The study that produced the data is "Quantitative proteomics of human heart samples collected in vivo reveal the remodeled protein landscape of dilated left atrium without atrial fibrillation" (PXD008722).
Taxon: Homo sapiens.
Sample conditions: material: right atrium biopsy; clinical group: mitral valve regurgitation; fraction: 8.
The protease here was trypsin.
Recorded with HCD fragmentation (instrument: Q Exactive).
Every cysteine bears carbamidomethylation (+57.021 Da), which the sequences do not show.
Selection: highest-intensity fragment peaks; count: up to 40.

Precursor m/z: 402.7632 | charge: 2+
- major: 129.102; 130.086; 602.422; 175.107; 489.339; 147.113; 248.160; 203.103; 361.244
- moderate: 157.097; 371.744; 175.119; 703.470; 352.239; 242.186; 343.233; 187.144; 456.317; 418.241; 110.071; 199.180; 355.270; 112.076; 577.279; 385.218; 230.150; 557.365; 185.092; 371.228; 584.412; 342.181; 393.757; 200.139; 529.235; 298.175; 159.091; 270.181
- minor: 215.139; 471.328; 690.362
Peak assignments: 129.102 [y1-H2O] | 130.086 [y1-NH3] | 147.113 [y1] | 175.107 [a2] | 185.092 [b2-H2O] | 187.144 [TI-CO internal] | 203.103 [b2] | 215.139 [TI internal] | 230.150 [y2-H2O] | 242.186 [IK internal] | 248.160 [y2] | 270.181 [b5-H2O++] | 298.175 [b3-H2O] | 343.233 [y3-H2O] | 352.239 [y6++] | 355.270 [IKI internal] | 361.244 [y3] | 393.757 [p-H2O++] | 456.317 [TIKI internal] | 471.328 [y4-H2O] | 489.339 [y4] | 557.365 [b5] | 584.412 [y5-H2O] | 602.422 [y5] | 703.470 [y6]
Sequence: TTIKITK - secure, 99%
Molecular formula: C36H69N9O11
Calculated monoisotopic mass: 803.5117 Da
Error: +0.2 ppm
Matched intensity: 77%
Source protein: Titin (TTN, Q8WZ42)
Location: 25389-25395
Organism: Homo sapiens
Measured neutral mass: 803.512 Da
Residues whose order the peaks leave open: none